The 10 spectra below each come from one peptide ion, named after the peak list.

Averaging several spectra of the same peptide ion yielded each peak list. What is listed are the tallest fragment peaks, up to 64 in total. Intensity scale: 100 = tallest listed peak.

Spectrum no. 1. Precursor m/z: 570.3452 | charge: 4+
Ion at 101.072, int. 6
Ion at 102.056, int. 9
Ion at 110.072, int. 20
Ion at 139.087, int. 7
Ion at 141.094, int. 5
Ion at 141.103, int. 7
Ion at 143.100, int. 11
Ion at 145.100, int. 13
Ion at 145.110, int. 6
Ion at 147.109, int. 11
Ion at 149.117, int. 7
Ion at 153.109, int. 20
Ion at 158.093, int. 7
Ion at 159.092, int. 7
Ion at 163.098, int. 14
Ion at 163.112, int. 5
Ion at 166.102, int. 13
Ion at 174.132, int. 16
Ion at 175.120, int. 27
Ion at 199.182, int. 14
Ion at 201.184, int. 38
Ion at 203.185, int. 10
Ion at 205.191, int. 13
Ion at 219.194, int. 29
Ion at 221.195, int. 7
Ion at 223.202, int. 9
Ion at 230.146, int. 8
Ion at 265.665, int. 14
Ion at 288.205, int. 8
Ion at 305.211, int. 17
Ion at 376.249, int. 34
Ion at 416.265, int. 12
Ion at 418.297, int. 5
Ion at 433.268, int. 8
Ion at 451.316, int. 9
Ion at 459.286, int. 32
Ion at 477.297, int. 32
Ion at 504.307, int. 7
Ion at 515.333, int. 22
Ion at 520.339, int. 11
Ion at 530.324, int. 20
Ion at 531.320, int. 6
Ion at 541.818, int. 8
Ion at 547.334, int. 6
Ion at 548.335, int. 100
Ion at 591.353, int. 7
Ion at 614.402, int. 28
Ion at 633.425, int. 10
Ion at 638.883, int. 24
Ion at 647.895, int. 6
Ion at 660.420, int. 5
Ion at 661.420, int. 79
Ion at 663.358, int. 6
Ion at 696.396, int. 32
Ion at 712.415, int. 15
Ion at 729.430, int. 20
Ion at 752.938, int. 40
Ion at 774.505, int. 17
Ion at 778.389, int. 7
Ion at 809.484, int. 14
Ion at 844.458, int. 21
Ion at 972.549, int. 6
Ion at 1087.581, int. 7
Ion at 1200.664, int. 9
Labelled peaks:
mz,ion
175.120,y(1) +R
288.205,y(2) +L
416.265,y(3) +Q
515.333,y(4) +V
614.402,y(5) +V
729.430,y(6) +D
844.458,y(7) +D
638.883,y(8)^2 +K[+304.2054]
696.396,y(9)^2 +D
752.938,y(10)^2 +L
809.484,y(11)^2 +I
376.249,b(1) +[+304.2054]-A
477.297,b(2) +T
548.335,b(3) +A
661.420,b(4) +L
774.505,b(5) +I
158.093,y(1)-NH3
459.286,b(2)-H2O
530.324,b(3)-H2O
520.339,a(3)
633.425,a(4)
663.358,int(DK[+304.2054]D)
778.389,int(DK[+304.2054]DD)
101.072,imm Q
305.211,intact tag
531.320,b(3)-H2O M+1
What it could be: {"[+304.2054]-ATALILDK[+304.2054]DDVVQLR": "99%"}
PTMs: an iTRAQ 8-plex tag on the N-terminus and an iTRAQ 8-plex tag on K8
Elemental formula: C87[13C]14H176N26[15N]2O30
Calculated mass: 2277.3518 Da
Share of listed intensity explained: 61%
Protein match: Multidrug resistance protein MdtE (mdtE, P37636)
Location: 317-331
Stretches of unproven order: none

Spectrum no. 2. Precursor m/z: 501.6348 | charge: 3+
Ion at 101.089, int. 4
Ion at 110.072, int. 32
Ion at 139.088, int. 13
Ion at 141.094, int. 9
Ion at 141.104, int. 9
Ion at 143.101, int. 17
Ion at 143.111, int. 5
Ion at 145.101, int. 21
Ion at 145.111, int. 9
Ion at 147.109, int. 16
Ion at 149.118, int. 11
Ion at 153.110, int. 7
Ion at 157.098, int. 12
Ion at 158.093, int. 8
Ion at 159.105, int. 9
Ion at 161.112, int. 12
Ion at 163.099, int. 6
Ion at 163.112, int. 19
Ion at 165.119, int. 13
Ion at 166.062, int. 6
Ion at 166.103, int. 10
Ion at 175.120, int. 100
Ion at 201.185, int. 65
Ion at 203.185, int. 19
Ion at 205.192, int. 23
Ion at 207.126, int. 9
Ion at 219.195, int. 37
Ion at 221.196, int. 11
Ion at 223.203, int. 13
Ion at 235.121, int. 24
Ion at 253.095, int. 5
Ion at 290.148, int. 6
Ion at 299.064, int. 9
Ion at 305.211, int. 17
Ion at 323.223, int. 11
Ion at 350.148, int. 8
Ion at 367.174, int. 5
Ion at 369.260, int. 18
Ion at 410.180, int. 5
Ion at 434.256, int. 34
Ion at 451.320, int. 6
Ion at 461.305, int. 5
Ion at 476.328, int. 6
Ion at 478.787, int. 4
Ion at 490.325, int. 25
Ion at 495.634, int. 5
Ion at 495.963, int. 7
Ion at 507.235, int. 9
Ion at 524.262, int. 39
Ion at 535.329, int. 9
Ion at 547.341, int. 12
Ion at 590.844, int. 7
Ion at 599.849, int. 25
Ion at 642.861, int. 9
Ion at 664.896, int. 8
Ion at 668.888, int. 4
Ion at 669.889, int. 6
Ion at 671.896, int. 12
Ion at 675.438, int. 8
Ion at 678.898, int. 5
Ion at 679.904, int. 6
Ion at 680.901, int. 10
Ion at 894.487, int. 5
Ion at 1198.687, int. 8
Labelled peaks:
mz,ion
175.120,y(1) +R
290.148,y(2) +D
524.262,y(4) +PH
478.787,y(5)^2 +K[+304.2054]
535.329,y(6)^2 +L
434.256,b(1) +[+304.2054]-E
547.341,b(2) +L
490.325,b(3)^2 +K[+304.2054]
664.896,b(6)^2 +PHD
158.093,y(1)-NH3
410.180,y(3)-NH3
507.235,y(4)-NH3
495.634,p-H2O^3
495.963,p-NH3^3
350.148,int(PHD)
110.072,imm H
305.211,intact tag
What it could be: {"[+304.2054]-ELK[+304.2054]PHDR": "99%"}
PTMs: an iTRAQ 8-plex tag on the N-terminus and an iTRAQ 8-plex tag on K3
Elemental formula: C52[13C]14H111N19[15N]2O18
Calculated mass: 1501.8826 Da
Share of listed intensity explained: 36%
Protein match: Aerobic respiration control protein ArcA (arcA, P0A9Q1)
Location: 193-199
Stretches of unproven order: P4-H5

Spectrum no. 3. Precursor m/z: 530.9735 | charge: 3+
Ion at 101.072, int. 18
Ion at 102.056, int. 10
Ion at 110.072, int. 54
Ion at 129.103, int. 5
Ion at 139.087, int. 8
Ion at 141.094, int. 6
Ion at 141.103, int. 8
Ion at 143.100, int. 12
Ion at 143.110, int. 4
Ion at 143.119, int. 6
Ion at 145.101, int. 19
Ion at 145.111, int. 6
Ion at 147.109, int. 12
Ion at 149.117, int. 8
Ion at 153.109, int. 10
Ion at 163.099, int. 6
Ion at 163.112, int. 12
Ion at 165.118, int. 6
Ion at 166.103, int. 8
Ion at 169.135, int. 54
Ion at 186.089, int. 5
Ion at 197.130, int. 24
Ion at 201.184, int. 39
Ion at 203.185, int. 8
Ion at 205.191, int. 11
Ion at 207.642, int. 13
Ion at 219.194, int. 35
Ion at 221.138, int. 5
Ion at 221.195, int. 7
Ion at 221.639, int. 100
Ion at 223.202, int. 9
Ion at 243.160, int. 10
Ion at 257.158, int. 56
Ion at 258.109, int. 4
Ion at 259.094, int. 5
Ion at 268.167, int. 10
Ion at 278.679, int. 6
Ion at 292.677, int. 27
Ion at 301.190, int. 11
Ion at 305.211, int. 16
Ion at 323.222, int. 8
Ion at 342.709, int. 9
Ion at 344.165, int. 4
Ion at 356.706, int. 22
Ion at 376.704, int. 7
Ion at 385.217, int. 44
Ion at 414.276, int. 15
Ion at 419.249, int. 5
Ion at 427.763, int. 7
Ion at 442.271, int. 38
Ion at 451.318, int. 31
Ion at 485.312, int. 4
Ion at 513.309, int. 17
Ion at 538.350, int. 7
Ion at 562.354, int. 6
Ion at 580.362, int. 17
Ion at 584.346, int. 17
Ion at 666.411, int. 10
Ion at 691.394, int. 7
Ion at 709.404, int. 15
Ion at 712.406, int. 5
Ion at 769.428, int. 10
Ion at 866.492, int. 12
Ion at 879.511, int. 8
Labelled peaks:
mz,ion
451.318,y(1) +K[+304.2054]
580.362,y(2) +E
709.404,y(3) +E
879.511,y(5) +GL
442.271,b(1) +[+304.2054]-H
221.639,b(1)^2
513.309,b(2) +A
257.158,b(2)^2
584.346,b(3) +A
292.677,b(3)^2
712.406,b(4) +Q
356.706,b(4)^2
769.428,b(5) +G
385.217,b(5)^2
562.354,y(2)-H2O
691.394,y(3)-H2O
376.704,b(5)-NH3^2
414.276,a(1)
485.312,a(2)
186.089,int(QG)
259.094,int(EE)
101.072,imm Q
102.056,imm E
110.072,imm H
305.211,intact tag
What it could be: {"[+304.2054]-HAAQGLEEK[+304.2054]": "99%"}
PTMs: an iTRAQ 8-plex tag on the N-terminus and an iTRAQ 8-plex tag on K9
Elemental formula: C55[13C]14H115N19[15N]2O21
Calculated mass: 1589.8987 Da
Share of listed intensity explained: 56%
Protein match: Serine/threonine kinase YeaG (yeaG, P0ACY3)
Location: 94-102
Stretches of unproven order: none

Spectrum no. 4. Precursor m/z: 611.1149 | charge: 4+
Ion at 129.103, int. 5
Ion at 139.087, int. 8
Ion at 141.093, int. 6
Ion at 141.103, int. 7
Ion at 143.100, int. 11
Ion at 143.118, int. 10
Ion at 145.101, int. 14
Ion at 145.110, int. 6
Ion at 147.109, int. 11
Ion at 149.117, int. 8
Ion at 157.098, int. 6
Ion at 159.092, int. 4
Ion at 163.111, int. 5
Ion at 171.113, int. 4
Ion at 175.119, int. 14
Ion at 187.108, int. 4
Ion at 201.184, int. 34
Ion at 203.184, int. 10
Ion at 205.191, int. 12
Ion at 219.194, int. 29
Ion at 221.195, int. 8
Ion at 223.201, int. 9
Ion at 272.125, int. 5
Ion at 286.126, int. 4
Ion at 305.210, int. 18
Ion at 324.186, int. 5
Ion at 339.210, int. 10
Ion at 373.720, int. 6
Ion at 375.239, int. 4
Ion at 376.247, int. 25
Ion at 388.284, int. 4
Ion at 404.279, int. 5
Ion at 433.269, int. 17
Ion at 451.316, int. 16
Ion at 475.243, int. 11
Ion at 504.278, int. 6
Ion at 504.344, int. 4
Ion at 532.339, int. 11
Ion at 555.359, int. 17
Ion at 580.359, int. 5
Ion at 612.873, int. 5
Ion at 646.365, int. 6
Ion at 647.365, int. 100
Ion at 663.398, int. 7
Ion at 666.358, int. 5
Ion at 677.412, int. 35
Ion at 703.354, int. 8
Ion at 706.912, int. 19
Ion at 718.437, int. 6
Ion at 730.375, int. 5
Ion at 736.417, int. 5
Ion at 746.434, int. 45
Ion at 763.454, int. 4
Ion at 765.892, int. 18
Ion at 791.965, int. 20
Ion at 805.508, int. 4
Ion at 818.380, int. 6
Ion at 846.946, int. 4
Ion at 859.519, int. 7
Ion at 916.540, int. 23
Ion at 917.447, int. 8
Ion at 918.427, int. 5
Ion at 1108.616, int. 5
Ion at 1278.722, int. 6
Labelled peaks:
mz,ion
451.316,y(1) +K[+304.2054]
580.359,y(2) +E
677.412,y(3) +P
339.210,y(3)^2
555.359,y(4)^2 +K[+304.2054]
612.873,y(5)^2 +D
663.398,y(6)^2 +T
706.912,y(7)^2 +S
763.454,y(8)^2 +I
791.965,y(9)^2 +G
376.247,b(1) +[+304.2054]-A
433.269,b(2) +G
532.339,b(3) +V
647.365,b(4) +D
746.434,b(5) +V
859.519,b(6) +L
916.540,b(7) +G
504.344,a(3)
718.437,a(5)
129.103,int(GV-CO)
143.118,int(LG-CO)
157.098,int(GV)
171.113,int(LG)
272.125,int(GVD)
736.417,int(STDK[+304.2054])
305.210,intact tag
What it could be: {"[+304.2054]-AGVDVLGISTDK[+304.2054]PEK[+304.2054]": "99%"}
PTMs: an iTRAQ 8-plex tag on the N-terminus, an iTRAQ 8-plex tag on K12 and an iTRAQ 8-plex tag on K15
Elemental formula: C87[13C]21H185N26[15N]3O33
Calculated mass: 2440.4305 Da
Share of listed intensity explained: 57%
Protein match: Peroxiredoxin Bcp (bcp, P0AE52)
Location: 63-77
Stretches of unproven order: none

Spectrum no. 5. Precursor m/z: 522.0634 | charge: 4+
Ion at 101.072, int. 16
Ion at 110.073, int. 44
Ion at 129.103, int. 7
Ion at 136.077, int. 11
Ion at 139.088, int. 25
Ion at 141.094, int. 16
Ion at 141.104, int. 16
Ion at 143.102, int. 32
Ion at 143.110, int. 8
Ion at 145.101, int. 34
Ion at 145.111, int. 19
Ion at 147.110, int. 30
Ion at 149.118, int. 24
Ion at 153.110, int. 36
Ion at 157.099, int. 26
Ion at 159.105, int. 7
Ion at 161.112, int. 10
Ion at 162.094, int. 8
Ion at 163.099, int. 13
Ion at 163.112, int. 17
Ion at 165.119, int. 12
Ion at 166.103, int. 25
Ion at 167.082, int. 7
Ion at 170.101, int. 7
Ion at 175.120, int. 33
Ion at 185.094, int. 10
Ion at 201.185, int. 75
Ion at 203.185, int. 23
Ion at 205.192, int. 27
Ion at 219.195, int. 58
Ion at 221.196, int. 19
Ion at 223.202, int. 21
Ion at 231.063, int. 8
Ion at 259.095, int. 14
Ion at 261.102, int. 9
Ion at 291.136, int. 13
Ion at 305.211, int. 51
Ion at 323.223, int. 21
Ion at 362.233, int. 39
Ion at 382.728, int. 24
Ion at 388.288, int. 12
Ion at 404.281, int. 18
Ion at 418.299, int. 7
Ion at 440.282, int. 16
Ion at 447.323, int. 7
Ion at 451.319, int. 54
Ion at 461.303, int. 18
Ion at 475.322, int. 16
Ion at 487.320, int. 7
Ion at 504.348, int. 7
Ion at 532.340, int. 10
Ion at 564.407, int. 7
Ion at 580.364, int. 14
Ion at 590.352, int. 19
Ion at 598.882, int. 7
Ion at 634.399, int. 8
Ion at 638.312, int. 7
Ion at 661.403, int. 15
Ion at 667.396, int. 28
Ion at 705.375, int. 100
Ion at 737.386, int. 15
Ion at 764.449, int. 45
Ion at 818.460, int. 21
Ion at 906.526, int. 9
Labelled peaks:
mz,ion
451.319,y(1) +K[+304.2054]
580.364,y(2) +E
667.396,y(3) +S
764.449,y(4) +P
382.728,y(4)^2
598.882,y(5)^2 +K[+304.2054]
634.399,y(6)^2 +A
362.233,b(1) +[+304.2054]-G
475.322,b(2) +L
590.352,b(3) +D
705.375,b(4) +D
818.460,b(5) +L
661.403,b(7)^2 +AK[+304.2054]
447.323,a(2)
305.211,intact tag
What it could be: {"[+304.2054]-GLDDLAK[+304.2054]PSEK[+304.2054]": "99%"}
PTMs: an iTRAQ 8-plex tag on the N-terminus, an iTRAQ 8-plex tag on K7 and an iTRAQ 8-plex tag on K11
Elemental formula: C71[13C]21H157N22[15N]3O28
Calculated mass: 2084.2245 Da
Share of listed intensity explained: 33%
Protein match: Pyruvate dehydrogenase [ubiquinone] (poxB, P07003)
Location: 345-355
Stretches of unproven order: none

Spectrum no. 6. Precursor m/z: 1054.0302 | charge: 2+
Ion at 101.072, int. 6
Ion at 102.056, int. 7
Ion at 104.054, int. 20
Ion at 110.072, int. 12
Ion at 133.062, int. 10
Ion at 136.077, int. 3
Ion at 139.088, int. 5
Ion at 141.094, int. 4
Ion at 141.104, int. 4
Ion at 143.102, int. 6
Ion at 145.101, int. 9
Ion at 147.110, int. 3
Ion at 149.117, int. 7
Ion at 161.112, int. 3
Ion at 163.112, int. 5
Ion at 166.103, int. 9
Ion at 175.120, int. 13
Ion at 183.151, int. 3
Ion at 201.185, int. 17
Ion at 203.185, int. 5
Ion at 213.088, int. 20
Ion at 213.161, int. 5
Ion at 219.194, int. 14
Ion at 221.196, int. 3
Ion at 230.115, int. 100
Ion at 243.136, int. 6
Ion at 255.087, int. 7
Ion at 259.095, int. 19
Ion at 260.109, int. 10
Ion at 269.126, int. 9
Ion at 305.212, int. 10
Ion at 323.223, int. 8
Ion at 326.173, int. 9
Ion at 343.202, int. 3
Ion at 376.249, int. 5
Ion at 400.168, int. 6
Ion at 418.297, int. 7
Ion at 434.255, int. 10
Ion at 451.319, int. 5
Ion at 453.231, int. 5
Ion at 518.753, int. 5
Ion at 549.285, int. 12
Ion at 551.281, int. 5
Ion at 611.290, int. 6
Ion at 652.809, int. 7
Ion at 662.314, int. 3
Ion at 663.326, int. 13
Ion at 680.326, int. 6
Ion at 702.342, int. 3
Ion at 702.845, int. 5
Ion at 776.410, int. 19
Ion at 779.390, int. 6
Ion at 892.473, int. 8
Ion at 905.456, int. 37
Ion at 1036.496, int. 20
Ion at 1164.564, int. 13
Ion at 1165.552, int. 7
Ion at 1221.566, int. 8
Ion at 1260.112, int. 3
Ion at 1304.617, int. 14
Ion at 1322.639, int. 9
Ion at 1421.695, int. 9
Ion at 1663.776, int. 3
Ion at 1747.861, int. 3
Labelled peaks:
mz,ion
133.062,y(1) +N
230.115,y(2) +P
343.202,y(3) +L
434.255,b(1) +[+304.2054]-E
549.285,b(2) +D
663.326,b(3) +N
776.410,b(4) +I
905.456,b(5) +E
1036.496,b(6) +M
1164.564,b(7) +Q
1221.566,b(8) +G
1322.639,b(9) +T
1421.695,b(10) +V
213.088,y(2)-NH3
326.173,y(3)-NH3
1304.617,b(9)-H2O
1747.861,b(13)-NH3
213.161,int(VL)
243.136,int(IE)
260.109,int(MQ)
101.072,imm Q
102.056,imm E
104.054,imm M
305.212,intact tag
1165.552,b(7) M+1
What it could be: {"[+304.2054]-EDNIEMQGTVLETLPN": "99%"}
PTMs: an iTRAQ 8-plex tag on the N-terminus
Elemental formula: C82[13C]7H147N22[15N]O33S
Calculated mass: 2106.0458 Da
Share of listed intensity explained: 60%
Protein match: Translation initiation factor IF-1 (infA, P69222)
Location: 4-19
Stretches of unproven order: L11-T13

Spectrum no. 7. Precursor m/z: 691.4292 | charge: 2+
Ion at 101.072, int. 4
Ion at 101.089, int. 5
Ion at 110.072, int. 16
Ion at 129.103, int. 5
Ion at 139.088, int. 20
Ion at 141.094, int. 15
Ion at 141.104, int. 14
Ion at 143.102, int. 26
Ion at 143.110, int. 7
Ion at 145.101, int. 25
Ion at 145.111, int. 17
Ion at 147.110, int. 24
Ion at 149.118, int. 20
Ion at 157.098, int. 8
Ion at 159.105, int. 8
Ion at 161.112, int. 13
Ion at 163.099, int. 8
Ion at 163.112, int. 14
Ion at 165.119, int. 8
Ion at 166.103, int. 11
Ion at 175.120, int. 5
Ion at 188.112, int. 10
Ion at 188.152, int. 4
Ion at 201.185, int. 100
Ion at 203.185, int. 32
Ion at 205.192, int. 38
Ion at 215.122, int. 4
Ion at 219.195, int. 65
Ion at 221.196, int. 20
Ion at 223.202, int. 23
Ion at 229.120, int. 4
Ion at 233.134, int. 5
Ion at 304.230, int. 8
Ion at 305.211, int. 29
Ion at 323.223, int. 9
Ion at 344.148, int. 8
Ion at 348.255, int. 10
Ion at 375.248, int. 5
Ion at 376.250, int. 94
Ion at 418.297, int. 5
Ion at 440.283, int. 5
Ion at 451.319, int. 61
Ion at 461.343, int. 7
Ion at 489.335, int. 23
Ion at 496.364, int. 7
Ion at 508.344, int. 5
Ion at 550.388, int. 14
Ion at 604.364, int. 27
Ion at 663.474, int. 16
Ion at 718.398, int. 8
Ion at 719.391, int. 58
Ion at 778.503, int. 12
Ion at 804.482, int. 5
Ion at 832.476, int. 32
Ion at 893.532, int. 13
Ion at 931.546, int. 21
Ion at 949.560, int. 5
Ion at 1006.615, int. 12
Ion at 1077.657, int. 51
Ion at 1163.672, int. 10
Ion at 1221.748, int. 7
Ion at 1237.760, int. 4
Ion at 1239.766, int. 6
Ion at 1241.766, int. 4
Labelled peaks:
mz,ion
451.319,y(1) +K[+304.2054]
550.388,y(2) +V
663.474,y(3) +L
778.503,y(4) +D
893.532,y(5) +D
1006.615,y(6) +I
376.250,b(1) +[+304.2054]-A
489.335,b(2) +I
604.364,b(3) +D
719.391,b(4) +D
832.476,b(5) +L
931.546,b(6) +V
348.255,a(1)
461.343,a(2)
804.482,a(5)
344.148,int(IDD)
305.211,intact tag
What it could be: {"[+304.2054]-AIDDLVK[+304.2054]": "99%"}
PTMs: an iTRAQ 8-plex tag on the N-terminus and an iTRAQ 8-plex tag on K7
Elemental formula: C48[13C]14H108N14[15N]2O18
Calculated mass: 1380.8438 Da
Share of listed intensity explained: 38%
Protein match: 2-dehydro-3-deoxyphosphooctonate aldolase (kdsA, P0A715)
Location: 269-275
Stretches of unproven order: none

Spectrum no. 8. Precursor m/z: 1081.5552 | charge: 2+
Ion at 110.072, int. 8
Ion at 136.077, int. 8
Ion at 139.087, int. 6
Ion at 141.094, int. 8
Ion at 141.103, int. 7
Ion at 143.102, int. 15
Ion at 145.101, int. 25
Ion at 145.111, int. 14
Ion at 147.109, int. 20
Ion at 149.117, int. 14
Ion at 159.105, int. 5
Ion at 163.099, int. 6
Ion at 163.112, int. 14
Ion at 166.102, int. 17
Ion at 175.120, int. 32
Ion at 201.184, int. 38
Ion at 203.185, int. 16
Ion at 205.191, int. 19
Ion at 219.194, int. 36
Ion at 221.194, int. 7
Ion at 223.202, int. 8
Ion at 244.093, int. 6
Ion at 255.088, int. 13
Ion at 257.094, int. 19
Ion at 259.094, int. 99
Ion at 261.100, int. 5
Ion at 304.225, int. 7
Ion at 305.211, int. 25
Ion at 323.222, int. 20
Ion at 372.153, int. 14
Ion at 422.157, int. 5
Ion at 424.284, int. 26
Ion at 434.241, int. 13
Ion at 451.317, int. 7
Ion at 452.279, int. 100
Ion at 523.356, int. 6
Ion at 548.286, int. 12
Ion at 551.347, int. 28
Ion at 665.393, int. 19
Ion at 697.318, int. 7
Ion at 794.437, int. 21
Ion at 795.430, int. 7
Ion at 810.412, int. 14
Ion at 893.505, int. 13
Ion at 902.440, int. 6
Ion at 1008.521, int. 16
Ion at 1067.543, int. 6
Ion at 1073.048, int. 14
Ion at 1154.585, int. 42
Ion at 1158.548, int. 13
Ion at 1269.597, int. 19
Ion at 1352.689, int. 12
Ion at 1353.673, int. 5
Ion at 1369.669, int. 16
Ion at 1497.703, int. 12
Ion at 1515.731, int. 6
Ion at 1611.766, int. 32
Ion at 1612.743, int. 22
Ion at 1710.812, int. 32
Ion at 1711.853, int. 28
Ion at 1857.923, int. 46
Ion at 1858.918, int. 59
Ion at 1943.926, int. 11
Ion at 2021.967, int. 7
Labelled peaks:
mz,ion
175.120,y(1) +R
434.241,y(4) +AST
548.286,y(5) +N
810.412,y(7) +YV
1067.543,y(10) +SAV
1154.585,y(11) +S
1269.597,y(12) +D
1497.703,y(14) +EV
1611.766,y(15) +N
1710.812,y(16) +V
452.279,b(1) +[+304.2054]-F
551.347,b(2) +V
665.393,b(3) +N
794.437,b(4) +E
893.505,b(5) +V
1008.521,b(6) +D
1352.689,b(10)
1515.731,b(11) +Y
1711.853,b(13)-NH3
424.284,a(1)
523.356,a(2)
1073.048,p-NH3^2
244.093,int(NE)
136.077,imm Y
305.211,intact tag
795.430,b(4) M+1
1353.673,b(10) M+1
1612.743,y(15) M+1
What it could be: {"[+304.2054]-FVNEVDSSAVYVNASTR": "99%"}
PTMs: an iTRAQ 8-plex tag on the N-terminus
Elemental formula: C87[13C]7H148N25[15N]O32
Calculated mass: 2161.0958 Da
Share of listed intensity explained: 47%
Protein match: Gamma-glutamyl phosphate reductase (proA, P07004)
Location: 355-371
Stretches of unproven order: S8-V10, A14-T16

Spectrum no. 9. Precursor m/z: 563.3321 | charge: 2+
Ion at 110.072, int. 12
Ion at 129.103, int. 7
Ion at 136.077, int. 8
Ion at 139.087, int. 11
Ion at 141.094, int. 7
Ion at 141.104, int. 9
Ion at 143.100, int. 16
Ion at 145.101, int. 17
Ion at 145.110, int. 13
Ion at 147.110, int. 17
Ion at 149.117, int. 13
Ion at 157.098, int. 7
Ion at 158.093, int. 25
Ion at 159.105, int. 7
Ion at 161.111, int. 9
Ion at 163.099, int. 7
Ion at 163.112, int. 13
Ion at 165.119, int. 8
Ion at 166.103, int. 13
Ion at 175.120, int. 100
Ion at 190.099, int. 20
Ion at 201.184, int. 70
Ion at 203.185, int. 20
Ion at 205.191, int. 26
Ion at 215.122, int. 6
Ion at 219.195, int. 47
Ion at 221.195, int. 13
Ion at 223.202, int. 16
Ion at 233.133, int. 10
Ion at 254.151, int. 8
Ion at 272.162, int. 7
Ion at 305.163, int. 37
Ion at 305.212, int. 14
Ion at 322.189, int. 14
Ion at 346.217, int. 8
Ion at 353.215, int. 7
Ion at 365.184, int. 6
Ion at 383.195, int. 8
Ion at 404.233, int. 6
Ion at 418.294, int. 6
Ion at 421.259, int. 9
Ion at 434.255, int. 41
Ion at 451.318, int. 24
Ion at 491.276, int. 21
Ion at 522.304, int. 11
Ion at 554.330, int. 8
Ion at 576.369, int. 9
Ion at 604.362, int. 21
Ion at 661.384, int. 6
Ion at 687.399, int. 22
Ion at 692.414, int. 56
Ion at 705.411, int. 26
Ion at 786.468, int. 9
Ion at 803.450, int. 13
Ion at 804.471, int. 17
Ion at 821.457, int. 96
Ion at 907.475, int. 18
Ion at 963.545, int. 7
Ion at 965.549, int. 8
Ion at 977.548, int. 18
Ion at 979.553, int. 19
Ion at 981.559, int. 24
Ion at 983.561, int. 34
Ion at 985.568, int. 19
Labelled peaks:
mz,ion
175.120,y(1) +R
322.189,y(2) +F
421.259,y(3) +V
522.304,y(4) +T
692.414,y(6) +GL
434.255,b(1) +[+304.2054]-E
491.276,b(2) +G
604.362,b(3) +L
705.411,b(4) +T
804.471,b(5) +V
158.093,y(1)-NH3
305.163,y(2)-NH3
404.233,y(3)-NH3
687.399,b(4)-H2O
786.468,b(5)-H2O
576.369,a(3)
554.330,p-H2O^2
254.151,int(GLT-H2O)
272.162,int(GLT)
305.212,intact tag
What it could be: {"[+304.2054]-EGLTVFR": "99%"}
PTMs: an iTRAQ 8-plex tag on the N-terminus
Elemental formula: C44[13C]7H84N13[15N]O14
Calculated mass: 1124.6497 Da
Share of listed intensity explained: 38%
Protein match: Aminopeptidase N (pepN, P04825)
Location: 320-326
Stretches of unproven order: none

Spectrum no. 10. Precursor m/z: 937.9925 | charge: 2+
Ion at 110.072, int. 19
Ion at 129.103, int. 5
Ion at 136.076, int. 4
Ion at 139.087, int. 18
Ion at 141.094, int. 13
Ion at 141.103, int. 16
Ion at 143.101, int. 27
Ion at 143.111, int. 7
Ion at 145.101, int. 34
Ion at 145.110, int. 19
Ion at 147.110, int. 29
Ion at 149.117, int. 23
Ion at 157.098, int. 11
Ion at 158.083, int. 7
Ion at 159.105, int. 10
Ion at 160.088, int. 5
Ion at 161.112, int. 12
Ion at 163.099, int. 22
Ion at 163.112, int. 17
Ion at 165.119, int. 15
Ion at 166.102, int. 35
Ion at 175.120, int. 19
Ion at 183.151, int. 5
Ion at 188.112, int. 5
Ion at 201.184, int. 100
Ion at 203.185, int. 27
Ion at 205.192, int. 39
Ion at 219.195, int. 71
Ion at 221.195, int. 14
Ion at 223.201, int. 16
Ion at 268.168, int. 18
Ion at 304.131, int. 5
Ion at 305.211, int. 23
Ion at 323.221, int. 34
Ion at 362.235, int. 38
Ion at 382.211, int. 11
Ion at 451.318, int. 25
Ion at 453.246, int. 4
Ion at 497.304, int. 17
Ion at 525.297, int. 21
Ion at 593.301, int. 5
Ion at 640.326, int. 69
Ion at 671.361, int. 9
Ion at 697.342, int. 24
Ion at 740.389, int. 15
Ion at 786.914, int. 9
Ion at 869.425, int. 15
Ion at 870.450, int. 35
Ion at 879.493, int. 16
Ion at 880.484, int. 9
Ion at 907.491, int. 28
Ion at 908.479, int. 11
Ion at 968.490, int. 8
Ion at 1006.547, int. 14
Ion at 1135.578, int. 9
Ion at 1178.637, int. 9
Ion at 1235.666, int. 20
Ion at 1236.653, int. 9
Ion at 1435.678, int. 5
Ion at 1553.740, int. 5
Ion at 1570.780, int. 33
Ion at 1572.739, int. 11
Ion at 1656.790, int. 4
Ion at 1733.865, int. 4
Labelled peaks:
mz,ion
451.318,y(1) +K[+304.2054]
740.389,y(3) +C[+57.0215]E
869.425,y(4) +E
968.490,y(5) +V
1178.637,y(7) +PI
1235.666,y(8) +G
362.235,b(1) +[+304.2054]-G
525.297,b(2) +Y
640.326,b(3) +D
697.342,b(4) +G
907.491,b(6) +PI
1006.547,b(7) +V
1135.578,b(8) +E
497.304,a(2)
879.493,a(6)
268.168,int(GPI)
136.076,imm Y
305.211,intact tag
880.484,a(6) M+1
908.479,b(6) M+1
1236.653,y(8) M+1
What it could be: {"[+304.2054]-GYDGPIVEC[+57.0215]EK[+304.2054]": "99%"}
PTMs: an iTRAQ 8-plex tag on the N-terminus, carbamidomethylation on C9 and an iTRAQ 8-plex tag on K11
Elemental formula: C68[13C]14H131N19[15N]2O26S
Calculated mass: 1873.9705 Da
Share of listed intensity explained: 33%
Protein match: DNA topoisomerase 1 (topA, P06612)
Location: 703-713
Stretches of unproven order: P5-I6, C9-E10

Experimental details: Origin (species): Escherichia coli. The experiment used HCD for fragmentation.